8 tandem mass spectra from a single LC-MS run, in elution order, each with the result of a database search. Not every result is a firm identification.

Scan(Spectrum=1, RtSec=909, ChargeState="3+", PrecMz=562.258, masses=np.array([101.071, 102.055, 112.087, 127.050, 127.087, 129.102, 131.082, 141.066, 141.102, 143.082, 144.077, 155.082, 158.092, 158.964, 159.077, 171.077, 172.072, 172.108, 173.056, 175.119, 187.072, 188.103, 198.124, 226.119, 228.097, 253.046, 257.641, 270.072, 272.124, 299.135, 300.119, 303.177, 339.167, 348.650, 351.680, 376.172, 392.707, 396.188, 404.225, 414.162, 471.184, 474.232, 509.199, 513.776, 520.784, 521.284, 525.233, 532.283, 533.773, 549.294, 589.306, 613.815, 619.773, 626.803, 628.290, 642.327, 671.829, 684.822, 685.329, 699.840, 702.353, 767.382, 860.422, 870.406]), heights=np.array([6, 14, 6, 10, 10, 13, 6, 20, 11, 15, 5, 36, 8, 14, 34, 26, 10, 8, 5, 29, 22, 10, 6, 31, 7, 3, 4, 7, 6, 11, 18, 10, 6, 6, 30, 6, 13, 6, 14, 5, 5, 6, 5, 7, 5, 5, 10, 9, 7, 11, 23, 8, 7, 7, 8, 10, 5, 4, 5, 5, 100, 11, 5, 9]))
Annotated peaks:
mz,ion
175.12,y1 +R
303.18,y3 +GA
404.23,y4 +T
532.28,y5 +Q
589.31,y6 +G
702.35,y7 +P(+15.99)
351.68,y7^2
860.42,y9 +GT
187.07,b2 +GE
300.12,b3 +P(+15.99)
525.23,b6 +GAP
158.09,y1-NH3
257.64,y5-H2O^2
685.33,y7-NH3
159.08,a2
272.12,a3
127.09,int(PG-CO)
143.08,int(P(+15.99)G-CO)
144.08,int(NG-CO)
155.08,int(PG)
171.08,int(P(+15.99)G)
172.07,int(NG)
226.12,int(GAP)
299.14,int(P(+15.99)GQ)
339.17,int(P(+15.99)GAP)
396.19,int(P(+15.99)GAPG)
101.07,imm Q
102.06,imm E
112.09,imm R-NH3
Best candidate: GEP(+15.99)GAPGENGTP(+15.99)GQTGAR, 45% or GEPGAP(+15.99)GENGTP(+15.99)GQTGAR, 25% or anything else, 30%

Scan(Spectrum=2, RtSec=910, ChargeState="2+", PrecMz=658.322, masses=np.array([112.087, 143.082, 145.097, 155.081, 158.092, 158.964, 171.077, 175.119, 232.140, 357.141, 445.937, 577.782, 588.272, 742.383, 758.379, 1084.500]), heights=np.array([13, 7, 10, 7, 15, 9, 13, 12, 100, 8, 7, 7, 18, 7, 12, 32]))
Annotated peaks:
mz,ion
175.12,y1 +R
232.14,y2 +G
588.27,y6
758.38,y8 +GL
1084.50,b12
158.09,y1-NH3
577.78,y12-NH3^2
143.08,int(P(+15.99)G-CO)
171.08,int(P(+15.99)G)
357.14,int(P(+15.99)GAD)
112.09,imm R-NH3
Best candidate: GSP(+15.99)GSRGLP(+15.99)GADGR, 35% or anything else, 65%

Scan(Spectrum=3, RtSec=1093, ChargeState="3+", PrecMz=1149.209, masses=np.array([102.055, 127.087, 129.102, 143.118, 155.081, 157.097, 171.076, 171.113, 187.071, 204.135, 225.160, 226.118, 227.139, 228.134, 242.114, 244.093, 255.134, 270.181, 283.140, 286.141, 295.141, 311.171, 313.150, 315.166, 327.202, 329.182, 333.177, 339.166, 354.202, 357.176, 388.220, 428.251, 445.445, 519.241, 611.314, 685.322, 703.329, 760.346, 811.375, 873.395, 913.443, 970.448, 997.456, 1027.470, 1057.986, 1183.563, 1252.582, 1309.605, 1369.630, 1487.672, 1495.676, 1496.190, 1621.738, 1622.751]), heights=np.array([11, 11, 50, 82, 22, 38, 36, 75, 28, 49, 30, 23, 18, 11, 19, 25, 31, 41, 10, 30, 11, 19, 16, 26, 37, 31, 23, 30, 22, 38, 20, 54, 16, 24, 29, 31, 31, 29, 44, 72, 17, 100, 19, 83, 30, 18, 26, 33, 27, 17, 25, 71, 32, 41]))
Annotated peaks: no ion series assigned
Best candidate: no confident match

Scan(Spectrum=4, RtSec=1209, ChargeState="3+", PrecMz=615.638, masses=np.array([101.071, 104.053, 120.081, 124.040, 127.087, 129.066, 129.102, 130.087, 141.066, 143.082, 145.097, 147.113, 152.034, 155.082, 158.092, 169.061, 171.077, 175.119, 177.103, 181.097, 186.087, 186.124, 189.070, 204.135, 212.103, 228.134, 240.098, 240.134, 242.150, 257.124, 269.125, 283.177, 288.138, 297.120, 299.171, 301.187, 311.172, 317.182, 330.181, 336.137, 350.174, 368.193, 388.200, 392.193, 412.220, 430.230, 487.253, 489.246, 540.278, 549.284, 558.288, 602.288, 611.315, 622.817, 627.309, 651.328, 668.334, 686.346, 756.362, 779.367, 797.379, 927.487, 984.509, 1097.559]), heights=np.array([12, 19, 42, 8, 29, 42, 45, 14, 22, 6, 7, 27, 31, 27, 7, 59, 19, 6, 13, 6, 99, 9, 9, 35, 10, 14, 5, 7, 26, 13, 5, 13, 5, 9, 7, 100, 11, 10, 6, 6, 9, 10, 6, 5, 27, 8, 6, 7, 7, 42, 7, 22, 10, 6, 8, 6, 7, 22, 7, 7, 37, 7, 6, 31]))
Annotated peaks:
mz,ion
147.11,y1 +K
204.14,y2 +G
301.19,y3 +P
430.23,y4 +E
487.25,y5 +G
558.29,y6 +A
686.35,y8 +GA
927.49,y10 +P(+15.99)K
984.51,y11 +G
1097.56,y12 +P(+15.99)
549.28,y12^2
622.82,y13^2 +F
651.33,y14^2 +G
186.09,b2 +GQ
257.12,b3 +A
129.10,y1-H2O
130.09,y1-NH3
186.12,y2-H2O
283.18,y3-H2O
412.22,y4-H2O
540.28,y6-H2O
611.32,y7-H2O
668.33,y8-H2O
169.06,b2-NH3
240.10,b3-NH3
297.12,b4-NH3
158.09,a2
127.09,int(PG-CO)
129.07,int(AG)
143.08,int(AA)
155.08,int(PG)
171.08,int(P(+15.99)G)
189.07,int(MG)
228.13,int(AGV)
242.15,int(P(+15.99)K)
288.14,int(GVM)
299.17,int(GP(+15.99)K)
336.14,int(MGF)
101.07,imm Q
104.05,imm M
120.08,imm F
Best candidate: GQAGVMGFP(+15.99)GP(+15.99)KGAAGEPGK, 75% or anything else, 25%

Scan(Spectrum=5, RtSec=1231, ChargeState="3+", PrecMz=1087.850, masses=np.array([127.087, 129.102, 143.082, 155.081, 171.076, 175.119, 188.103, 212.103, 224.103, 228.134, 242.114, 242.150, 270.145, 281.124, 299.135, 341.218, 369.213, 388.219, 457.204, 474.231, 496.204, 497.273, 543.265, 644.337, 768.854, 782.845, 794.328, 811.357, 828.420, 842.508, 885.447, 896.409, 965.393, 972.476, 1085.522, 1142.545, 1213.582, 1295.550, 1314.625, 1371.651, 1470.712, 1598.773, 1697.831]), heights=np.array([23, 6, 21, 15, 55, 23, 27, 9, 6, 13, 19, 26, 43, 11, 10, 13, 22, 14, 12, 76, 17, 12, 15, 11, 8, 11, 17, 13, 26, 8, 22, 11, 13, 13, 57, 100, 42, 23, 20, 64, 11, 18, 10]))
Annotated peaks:
mz,ion
175.12,y1 +R
474.23,y4 +P(+15.99)GE
644.34,y6 +GL
828.42,y8 +PS
885.45,y9 +G
972.48,y10 +S
1085.52,y11 +P(+15.99)
543.27,y11^2
1142.55,y12 +G
1213.58,y13 +A
1314.63,y14 +T
1371.65,y15 +G
1470.71,y16 +V
1598.77,y18 +GA
1697.83,y19 +V
155.08,b2 +GP
242.11,b3 +S
299.14,b4 +G
1295.55,b14
782.85,b17^2 +P(+15.99)GV
896.41,b20^2 +VGA
457.20,y4-NH3
224.10,b3-H2O
281.12,b4-H2O
127.09,a2
143.08,int(GP(+15.99)-CO)
171.08,int(GP(+15.99))
228.13,int(VGA)
270.15,int(P(+15.99)GV)
369.21,int(P(+15.99)GVV)
497.27,int(P(+15.99)GVVGA)
Best candidate: GPSGP(+15.99)P(+15.99)GP(+15.99)DGNKGEP(+15.99)GVVGAVGTAGP(+15.99)SGPSGLP(+15.99)GER, 35% or anything else, 65%

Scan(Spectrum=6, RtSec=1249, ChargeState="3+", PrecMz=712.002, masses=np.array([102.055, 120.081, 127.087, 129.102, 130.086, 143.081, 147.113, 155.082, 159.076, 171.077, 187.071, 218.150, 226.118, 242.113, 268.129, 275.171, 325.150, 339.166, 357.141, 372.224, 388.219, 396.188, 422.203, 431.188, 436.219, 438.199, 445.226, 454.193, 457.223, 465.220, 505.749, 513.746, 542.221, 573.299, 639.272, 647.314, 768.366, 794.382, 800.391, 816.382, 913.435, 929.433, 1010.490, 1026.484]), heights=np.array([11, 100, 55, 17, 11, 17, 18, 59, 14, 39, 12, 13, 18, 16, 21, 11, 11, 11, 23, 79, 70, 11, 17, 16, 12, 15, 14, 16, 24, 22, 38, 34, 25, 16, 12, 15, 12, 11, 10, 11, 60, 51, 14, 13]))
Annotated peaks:
mz,ion
147.11,y1 +K
218.15,y2 +A
275.17,y3 +G
388.22,y4 +P(+15.99)
573.30,y6 +GQ
816.38,y9 +GAD
929.43,y10 +P(+15.99)
465.22,y10^2
1026.48,y11 +P
513.75,y11^2
187.07,b2 +GE
357.14,b4 +P(+15.99)G
454.19,b5 +P
129.10,y1-H2O
130.09,y1-NH3
159.08,a2
226.12,int(GPA)
242.11,int(P(+15.99)GA)
268.13,int(P(+15.99)GP)
325.15,int(GPP(+15.99)G)
339.17,int(AGPP(+15.99))
422.20,int(P(+15.99)GPPG)
542.22,int(P(+15.99)GADGQ)
102.06,imm E
120.08,imm F
Best candidate: GEP(+15.99)GPPGPAGFAGPP(+15.99)GADGQP(+15.99)GAK, 20% or GEP(+15.99)GPP(+15.99)GPAGFAGPPGADGQP(+15.99)GAK, 15% or anything else, 65%

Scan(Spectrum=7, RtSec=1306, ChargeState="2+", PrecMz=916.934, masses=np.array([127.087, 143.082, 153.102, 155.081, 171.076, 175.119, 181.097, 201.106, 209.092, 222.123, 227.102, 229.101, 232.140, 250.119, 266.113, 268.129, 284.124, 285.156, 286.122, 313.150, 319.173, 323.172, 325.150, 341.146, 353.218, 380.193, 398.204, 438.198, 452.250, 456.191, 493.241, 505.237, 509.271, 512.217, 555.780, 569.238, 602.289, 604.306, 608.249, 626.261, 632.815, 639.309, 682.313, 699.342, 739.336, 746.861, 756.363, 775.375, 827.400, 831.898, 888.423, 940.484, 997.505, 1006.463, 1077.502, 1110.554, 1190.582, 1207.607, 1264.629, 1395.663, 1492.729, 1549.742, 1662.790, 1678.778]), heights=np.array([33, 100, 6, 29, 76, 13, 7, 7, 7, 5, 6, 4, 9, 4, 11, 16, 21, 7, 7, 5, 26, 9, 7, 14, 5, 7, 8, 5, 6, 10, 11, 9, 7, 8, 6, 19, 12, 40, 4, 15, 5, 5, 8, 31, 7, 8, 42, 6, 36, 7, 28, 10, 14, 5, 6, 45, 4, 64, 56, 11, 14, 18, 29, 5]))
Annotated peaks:
mz,ion
175.12,y1 +R
232.14,y2 +G
319.17,y3 +S
505.24,y5 +GE
602.29,y6 +P
699.34,y7 +P
756.36,y8 +G
827.40,y9 +A
940.48,y10 +L
997.51,y11 +G
1110.55,y12 +P(+15.99)
555.78,y12^2
1207.61,y13 +P
604.31,y13^2
1264.63,y14 +G
632.82,y14^2
1395.66,y15 +M
1492.73,y16 +P
746.86,y16^2
1549.74,y17 +G
775.38,y17^2
1662.79,y18 +P(+15.99)
831.90,y18^2
888.42,y19^2 +P(+15.99)
171.08,b2 +GP(+15.99)
284.12,b3 +P(+15.99)
341.15,b4 +G
438.20,b5 +P
569.24,b6 +M
626.26,b7 +G
1006.46,b11
1077.50,b12 +A
682.31,y7-NH3
739.34,y8-NH3
1190.58,y13-NH3
266.11,b3-H2O
608.25,b7-H2O
143.08,a2
313.15,a4
127.09,int(GP-CO)
155.08,int(GP)
201.11,int(PM-CO)
227.10,int(P(+15.99)P(+15.99))
229.10,int(PM)
268.13,int(P(+15.99)GP)
286.12,int(GPM)
323.17,int(AGPP)
325.15,int(GPP(+15.99)G)
452.25,int(PP(+15.99)GLA)
456.19,int(P(+15.99)GPMG)
509.27,int(PP(+15.99)GLAG)
512.22,int(P(+15.99)P(+15.99)GPM)
Best candidate: GP(+15.99)P(+15.99)GPMGPP(+15.99)GLAGPPGESGR, 45% or GP(+15.99)P(+15.99)GPMGPP(+15.99)GIAGPPGESGR, 45%

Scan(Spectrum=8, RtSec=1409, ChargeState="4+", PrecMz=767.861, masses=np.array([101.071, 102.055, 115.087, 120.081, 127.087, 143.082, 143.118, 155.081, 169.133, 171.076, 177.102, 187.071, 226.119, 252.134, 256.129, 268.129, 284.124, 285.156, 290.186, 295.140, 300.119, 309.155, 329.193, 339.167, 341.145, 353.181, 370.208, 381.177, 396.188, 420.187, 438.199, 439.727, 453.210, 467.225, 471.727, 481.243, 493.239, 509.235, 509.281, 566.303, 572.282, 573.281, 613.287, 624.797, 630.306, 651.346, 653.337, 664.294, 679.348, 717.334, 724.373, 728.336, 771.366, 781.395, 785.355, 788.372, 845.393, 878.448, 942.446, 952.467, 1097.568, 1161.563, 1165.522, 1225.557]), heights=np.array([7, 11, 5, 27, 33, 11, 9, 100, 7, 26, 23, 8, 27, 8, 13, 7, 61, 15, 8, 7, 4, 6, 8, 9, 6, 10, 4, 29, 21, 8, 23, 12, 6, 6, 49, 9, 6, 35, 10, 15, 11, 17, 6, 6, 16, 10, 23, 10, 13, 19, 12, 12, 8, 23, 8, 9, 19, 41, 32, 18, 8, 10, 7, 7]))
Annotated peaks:
mz,ion
329.19,y3 +GPR
573.28,y5 +PM(+15.99)
630.31,y6 +G
717.33,y7 +S
788.37,y8 +A
845.39,y9 +G
942.45,y10 +P
471.73,y10^2
1225.56,y13 +PGE
613.29,y13^2
509.28,y5-CH4SO
566.30,y6-CH4SO
653.34,y7-CH4SO
724.37,y8-CH4SO
781.40,y9-CH4SO
878.45,y10-CH4SO
439.73,y10-CH4SO^2
1161.56,y13-CH4SO
143.12,a2
226.12,int(PGA)
252.13,int(GPP)
268.13,int(P(+15.99)GP)
284.12,int(PGE)
309.16,int(GPPG)
339.17,int(PP(+15.99)GA)
341.15,int(GEPG)
381.18,int(P(+15.99)GPP(+15.99))
396.19,int(P(+15.99)GPQ)
438.20,int(P(+15.99)GPP(+15.99)G)
453.21,int(P(+15.99)GPQG)
467.23,int(PGASGP)
509.24,int(P(+15.99)GPP(+15.99)GA)
101.07,imm Q
102.06,imm E
120.08,imm F
Best candidate: GLP(+15.99)GPP(+15.99)GAP(+15.99)GPQGFQGPPGEPGEPGASGPM(+15.99)GPR, 30% or anything else, 70%

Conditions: Organism of origin: Homo sapiens. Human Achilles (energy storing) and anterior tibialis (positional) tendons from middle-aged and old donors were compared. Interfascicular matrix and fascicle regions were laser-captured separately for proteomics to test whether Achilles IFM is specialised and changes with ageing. Conditions of this sample: material: anterior tibialis tendon; extract: fascicle (laser capture). Digestion protease: trypsin. These spectra were measured on Q Exactive.